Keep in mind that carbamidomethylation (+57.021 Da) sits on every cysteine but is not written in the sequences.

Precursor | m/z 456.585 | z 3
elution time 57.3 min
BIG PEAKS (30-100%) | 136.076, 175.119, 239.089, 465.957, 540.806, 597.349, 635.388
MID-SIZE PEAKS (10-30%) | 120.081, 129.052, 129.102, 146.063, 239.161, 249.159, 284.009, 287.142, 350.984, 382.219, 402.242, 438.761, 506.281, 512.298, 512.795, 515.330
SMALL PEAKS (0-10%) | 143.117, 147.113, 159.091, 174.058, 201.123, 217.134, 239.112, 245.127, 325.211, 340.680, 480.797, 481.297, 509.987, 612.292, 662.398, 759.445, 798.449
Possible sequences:
1. [Carbamyl]-MLGFITRPPHR | 99%
Mods: carbamylation on the N-terminus
Intensity explained: 45%
Cleavages seen: 7 of 10
Source protein: Deaminated glutathione amidase (NIT1, Q86X76)
Protein positions: 1-11
Species: Homo sapiens
Order not fixed by the main ion series: T6-R7, P8-H10
Peak labels: 120.08 [Imm-F]; 175.12 [y1]; 382.22 [y6++]; 438.76 [y7++]; 506.28 [y4]; 512.30 [y8++]; 512.80 [y8++ M+1]; 540.81 [y9++]; 597.35 [y10++]

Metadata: The sample was taken from Homo sapiens. Proteins were proteolysed with trypsin. The peptide ions were fragmented by HCD.